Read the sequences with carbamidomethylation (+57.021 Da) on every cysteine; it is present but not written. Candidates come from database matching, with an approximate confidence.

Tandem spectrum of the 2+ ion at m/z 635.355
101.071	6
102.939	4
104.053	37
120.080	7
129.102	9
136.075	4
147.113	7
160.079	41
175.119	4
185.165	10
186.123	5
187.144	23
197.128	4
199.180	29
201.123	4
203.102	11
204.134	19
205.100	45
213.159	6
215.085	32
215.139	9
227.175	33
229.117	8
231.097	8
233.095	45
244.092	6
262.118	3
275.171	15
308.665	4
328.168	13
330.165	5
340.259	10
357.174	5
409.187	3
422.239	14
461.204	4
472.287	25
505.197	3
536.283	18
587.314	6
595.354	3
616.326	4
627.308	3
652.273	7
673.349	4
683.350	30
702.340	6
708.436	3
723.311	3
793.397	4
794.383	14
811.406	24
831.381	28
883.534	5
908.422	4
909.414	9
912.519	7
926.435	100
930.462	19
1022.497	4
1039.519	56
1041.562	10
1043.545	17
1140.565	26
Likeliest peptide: LLLVEDDPSLR
Probability correct: 0.99
Other candidates: none
Chemical formula: C56H96N14O19; Theoretical neutral mass: 1268.6976 Da; Matched intensity: 17%; Cleavages seen: 7 of 10; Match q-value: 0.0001; Observed mass: 1268.695 Da
Peak assignments: 175.119 y1; 472.287 y4; 587.314 y5; 702.340 y6; 831.381 y7; 1043.545 y9; 227.175 b2; 340.259 b3; 199.180 a2
Further peaks fit a co-eluting peptide: MTIDQFNFAGK/2 at m/z 636.31, with 147.113 y1; 204.134 y2; 233.095 b2; 275.171 y3; 422.239 y4; 461.204 b4; 536.283 y5; 683.350 y6; 811.406 y7; 926.435 y8; 1039.519 y9; 1140.565 y10

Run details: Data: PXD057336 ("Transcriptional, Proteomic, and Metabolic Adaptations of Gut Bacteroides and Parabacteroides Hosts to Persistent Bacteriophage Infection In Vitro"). Digestion of the proteins employed trypsin. Mass spectrometer: Orbitrap Exploris 480. Fragmentation method: HCD.